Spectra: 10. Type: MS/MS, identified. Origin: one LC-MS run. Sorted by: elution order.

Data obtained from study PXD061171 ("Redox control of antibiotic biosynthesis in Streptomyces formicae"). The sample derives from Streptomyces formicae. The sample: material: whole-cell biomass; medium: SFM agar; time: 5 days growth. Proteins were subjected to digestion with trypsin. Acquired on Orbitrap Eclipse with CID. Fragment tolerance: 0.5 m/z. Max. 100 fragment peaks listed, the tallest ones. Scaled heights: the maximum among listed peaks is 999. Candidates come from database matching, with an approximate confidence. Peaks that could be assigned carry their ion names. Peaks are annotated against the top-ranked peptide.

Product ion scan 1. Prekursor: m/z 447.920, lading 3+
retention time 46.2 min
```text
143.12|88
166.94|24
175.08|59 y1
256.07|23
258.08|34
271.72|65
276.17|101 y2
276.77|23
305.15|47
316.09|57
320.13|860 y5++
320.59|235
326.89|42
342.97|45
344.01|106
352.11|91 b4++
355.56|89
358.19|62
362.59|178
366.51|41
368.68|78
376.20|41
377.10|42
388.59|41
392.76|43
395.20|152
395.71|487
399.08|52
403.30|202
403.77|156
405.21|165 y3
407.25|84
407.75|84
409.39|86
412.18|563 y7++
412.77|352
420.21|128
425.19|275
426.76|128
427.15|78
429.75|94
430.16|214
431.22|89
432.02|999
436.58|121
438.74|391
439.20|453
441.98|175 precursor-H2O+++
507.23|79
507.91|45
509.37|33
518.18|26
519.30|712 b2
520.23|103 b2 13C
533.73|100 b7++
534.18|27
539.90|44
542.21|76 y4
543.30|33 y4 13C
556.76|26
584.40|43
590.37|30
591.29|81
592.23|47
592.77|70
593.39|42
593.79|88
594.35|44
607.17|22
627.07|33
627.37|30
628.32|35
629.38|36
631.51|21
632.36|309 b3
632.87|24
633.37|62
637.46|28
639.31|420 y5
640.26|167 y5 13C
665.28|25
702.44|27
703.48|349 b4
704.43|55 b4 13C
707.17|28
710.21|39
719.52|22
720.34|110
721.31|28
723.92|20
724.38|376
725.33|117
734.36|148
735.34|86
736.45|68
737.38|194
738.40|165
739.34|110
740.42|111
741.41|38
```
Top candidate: (tmtpro)-VDIAPHETR
Estimated confidence: high
Not ruled out: -

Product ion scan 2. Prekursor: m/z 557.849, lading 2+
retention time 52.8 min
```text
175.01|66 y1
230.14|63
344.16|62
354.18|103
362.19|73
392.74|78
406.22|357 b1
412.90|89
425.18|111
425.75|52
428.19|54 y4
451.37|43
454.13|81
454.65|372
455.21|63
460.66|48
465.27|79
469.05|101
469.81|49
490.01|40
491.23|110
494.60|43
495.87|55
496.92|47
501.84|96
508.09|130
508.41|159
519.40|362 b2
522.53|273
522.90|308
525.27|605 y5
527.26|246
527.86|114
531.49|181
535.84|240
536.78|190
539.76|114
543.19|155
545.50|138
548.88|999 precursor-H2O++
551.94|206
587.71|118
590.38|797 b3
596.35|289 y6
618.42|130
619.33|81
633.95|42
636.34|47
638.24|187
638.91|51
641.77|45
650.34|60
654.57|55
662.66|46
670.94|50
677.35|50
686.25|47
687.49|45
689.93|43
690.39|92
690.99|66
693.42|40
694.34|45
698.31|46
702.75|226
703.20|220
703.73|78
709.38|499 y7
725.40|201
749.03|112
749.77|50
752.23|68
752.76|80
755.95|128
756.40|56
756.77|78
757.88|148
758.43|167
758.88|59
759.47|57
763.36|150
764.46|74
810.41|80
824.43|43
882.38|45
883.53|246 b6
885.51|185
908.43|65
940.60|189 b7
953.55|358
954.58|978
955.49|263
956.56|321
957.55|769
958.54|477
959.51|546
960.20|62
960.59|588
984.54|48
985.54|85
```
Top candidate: (tmtpro)-TIAPPVGR
Estimated confidence: high
Not ruled out: -

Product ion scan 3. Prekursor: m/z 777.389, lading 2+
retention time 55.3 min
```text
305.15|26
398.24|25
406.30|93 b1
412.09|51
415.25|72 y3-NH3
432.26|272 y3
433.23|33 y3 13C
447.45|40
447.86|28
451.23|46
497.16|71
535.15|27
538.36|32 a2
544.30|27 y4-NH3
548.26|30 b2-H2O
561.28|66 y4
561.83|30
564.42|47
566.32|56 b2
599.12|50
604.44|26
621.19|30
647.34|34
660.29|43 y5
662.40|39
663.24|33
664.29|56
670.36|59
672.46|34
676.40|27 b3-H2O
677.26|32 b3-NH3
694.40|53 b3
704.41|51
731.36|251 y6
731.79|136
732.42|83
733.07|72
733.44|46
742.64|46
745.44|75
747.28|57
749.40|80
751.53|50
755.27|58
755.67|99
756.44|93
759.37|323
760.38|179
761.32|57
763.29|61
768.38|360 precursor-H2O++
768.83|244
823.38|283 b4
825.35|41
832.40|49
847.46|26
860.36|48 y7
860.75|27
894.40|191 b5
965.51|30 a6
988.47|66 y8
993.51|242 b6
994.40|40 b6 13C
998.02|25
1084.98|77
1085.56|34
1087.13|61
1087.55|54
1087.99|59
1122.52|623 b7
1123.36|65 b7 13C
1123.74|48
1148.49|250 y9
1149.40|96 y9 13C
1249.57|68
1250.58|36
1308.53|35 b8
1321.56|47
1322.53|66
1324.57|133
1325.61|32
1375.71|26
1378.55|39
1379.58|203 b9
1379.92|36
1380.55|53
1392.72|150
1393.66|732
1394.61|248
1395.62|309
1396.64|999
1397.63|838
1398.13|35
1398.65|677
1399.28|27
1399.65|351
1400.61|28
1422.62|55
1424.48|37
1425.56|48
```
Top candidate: (tmtpro)-TC(cam)QEAVEWAR
Estimated confidence: high
Not ruled out: -

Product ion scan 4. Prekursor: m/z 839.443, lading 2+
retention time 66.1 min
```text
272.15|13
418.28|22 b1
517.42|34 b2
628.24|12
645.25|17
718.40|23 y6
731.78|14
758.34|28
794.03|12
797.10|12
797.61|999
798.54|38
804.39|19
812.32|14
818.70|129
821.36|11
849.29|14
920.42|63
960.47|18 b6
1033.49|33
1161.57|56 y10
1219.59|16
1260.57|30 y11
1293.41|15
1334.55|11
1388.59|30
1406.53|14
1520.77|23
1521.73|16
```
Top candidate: (tmtpro)-IVPC(cam)ADVEESVR
Estimated confidence: fairly high
Not ruled out: -

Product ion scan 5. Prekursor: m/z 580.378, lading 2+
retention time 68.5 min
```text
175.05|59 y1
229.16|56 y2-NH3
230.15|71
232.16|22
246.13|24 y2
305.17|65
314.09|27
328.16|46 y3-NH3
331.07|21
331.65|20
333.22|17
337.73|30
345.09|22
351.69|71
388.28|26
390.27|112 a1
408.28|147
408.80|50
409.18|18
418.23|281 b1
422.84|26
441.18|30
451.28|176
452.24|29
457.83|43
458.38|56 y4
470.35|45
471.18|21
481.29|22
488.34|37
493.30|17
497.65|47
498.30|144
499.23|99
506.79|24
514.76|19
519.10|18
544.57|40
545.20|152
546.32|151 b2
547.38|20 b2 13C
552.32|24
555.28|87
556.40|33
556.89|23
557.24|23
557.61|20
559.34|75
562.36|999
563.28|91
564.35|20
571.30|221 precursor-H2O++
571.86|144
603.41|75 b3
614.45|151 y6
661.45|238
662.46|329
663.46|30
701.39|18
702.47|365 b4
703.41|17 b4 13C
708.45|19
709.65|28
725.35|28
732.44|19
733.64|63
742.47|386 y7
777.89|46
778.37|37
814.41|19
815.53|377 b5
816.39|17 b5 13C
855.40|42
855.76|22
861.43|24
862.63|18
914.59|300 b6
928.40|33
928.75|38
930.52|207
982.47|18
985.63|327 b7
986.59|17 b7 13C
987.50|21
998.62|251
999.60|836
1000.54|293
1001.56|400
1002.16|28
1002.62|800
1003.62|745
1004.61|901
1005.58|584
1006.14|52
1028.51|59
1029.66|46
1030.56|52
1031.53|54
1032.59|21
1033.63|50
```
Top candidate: (tmtpro)-LQGVLVAR
Estimated confidence: high
Not ruled out: -

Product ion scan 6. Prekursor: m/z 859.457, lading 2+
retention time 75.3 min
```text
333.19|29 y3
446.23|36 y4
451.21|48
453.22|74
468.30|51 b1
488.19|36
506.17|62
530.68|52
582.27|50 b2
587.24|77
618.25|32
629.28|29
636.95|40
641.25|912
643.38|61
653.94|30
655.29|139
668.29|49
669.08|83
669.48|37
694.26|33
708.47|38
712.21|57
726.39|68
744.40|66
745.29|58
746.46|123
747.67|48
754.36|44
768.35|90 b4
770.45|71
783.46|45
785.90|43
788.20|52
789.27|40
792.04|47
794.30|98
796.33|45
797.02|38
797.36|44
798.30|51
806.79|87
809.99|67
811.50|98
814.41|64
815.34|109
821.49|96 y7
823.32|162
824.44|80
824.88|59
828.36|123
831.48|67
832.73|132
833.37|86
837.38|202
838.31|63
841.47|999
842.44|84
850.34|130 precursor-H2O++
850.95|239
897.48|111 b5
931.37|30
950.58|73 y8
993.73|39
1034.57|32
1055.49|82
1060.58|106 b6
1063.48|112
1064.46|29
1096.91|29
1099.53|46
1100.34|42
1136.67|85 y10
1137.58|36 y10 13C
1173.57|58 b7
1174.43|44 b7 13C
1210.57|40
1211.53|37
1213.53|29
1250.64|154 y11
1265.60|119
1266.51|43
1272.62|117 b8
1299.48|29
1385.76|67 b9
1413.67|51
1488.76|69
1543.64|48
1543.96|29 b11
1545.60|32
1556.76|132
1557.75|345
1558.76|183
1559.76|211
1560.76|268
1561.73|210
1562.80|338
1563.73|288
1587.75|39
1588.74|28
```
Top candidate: (tmtpro)-YNGEEYLVLSAR
Estimated confidence: high
Not ruled out: -

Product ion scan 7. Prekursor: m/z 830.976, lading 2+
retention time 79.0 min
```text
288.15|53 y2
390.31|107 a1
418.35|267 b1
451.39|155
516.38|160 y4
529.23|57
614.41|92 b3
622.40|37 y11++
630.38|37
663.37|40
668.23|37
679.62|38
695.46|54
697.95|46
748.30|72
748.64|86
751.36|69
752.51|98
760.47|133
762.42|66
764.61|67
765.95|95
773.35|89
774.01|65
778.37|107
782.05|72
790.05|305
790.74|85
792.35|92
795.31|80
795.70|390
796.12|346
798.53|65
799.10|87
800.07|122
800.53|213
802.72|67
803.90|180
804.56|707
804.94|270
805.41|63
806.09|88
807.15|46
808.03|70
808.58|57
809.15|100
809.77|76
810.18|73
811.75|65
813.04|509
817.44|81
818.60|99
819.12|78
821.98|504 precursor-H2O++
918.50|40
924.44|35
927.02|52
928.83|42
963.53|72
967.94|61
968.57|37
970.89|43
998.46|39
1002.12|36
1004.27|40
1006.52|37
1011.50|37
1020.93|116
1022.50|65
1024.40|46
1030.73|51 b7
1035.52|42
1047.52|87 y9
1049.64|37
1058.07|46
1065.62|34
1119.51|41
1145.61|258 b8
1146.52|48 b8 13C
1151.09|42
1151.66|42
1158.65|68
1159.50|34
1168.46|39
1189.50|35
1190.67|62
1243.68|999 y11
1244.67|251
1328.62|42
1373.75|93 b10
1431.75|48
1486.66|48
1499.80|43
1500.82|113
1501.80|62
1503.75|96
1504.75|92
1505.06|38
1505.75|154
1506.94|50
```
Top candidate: (tmtpro)-LPVSTEVDVELR
Estimated confidence: high
Not ruled out: -

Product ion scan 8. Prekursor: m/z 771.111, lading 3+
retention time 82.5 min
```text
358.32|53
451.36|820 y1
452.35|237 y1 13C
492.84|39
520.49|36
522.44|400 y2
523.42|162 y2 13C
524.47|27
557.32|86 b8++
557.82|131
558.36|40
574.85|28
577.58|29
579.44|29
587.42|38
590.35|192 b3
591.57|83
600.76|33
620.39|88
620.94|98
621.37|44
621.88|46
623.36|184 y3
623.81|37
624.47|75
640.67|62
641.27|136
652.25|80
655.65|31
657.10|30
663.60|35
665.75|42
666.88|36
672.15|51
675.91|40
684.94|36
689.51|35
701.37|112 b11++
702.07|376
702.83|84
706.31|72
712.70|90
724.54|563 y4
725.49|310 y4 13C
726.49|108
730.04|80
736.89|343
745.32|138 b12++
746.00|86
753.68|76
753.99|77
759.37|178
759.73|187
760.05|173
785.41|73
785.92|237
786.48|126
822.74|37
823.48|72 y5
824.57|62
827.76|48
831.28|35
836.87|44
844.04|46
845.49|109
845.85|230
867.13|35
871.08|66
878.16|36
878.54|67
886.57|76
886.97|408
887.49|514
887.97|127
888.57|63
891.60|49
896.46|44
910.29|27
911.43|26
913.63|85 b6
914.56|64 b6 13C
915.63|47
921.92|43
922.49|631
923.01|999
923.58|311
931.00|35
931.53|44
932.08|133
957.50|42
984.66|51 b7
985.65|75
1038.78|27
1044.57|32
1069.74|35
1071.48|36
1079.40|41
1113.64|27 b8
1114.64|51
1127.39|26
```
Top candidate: (tmtpro)-TAIPLIAEC(cam)GASVTTAK(tmtpro)
Estimated confidence: high
Not ruled out: -

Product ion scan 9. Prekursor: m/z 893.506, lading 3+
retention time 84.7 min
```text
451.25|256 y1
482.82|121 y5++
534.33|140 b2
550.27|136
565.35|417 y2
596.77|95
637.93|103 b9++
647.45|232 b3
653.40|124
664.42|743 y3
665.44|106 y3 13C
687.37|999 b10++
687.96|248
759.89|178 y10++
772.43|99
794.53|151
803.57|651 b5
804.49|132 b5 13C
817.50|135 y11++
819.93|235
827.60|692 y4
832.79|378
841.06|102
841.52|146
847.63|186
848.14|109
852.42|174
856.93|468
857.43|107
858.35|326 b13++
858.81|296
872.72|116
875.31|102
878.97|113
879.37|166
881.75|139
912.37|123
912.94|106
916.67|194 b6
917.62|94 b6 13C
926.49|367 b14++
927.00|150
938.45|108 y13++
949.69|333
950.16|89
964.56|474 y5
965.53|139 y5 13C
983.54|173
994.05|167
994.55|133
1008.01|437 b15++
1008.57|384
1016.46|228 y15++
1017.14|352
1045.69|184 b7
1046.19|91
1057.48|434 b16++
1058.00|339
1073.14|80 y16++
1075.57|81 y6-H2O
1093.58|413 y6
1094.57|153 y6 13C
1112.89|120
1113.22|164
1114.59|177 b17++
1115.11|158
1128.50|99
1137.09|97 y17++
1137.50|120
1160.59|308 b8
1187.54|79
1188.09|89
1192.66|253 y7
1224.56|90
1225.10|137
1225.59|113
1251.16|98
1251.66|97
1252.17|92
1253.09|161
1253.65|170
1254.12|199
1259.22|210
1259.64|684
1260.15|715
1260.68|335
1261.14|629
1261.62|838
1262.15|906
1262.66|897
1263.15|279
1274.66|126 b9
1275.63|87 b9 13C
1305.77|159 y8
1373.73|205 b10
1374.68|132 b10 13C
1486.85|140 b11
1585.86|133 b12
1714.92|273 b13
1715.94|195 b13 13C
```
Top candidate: (tmtpro)-TQIGVLEDNVLVEHYVNK(tmtpro)
Estimated confidence: high
Not ruled out: -

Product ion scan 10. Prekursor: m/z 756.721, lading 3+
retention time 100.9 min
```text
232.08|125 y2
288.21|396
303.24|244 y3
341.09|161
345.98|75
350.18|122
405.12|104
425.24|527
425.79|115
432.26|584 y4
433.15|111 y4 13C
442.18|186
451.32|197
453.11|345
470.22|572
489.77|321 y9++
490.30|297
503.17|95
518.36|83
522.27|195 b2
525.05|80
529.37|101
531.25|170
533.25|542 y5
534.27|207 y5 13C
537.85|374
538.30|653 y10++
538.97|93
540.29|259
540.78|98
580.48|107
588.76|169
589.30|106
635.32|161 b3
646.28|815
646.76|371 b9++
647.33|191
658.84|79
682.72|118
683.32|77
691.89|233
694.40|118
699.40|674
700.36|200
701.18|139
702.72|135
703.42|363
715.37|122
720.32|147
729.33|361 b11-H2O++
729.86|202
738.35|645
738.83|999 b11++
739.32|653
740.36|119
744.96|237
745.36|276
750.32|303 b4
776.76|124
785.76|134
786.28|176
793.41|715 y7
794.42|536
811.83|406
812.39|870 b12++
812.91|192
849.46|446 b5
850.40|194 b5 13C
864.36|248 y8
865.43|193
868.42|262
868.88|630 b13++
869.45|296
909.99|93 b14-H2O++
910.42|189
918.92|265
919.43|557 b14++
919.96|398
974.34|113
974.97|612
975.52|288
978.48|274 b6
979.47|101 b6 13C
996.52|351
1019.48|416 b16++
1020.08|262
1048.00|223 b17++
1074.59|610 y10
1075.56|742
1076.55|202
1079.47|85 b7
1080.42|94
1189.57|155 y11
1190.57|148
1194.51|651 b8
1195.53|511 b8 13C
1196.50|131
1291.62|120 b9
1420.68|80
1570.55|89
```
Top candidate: (tmtpro)-GC(cam)LDVETDPLAFLTEAGR
Estimated confidence: high
Not ruled out: -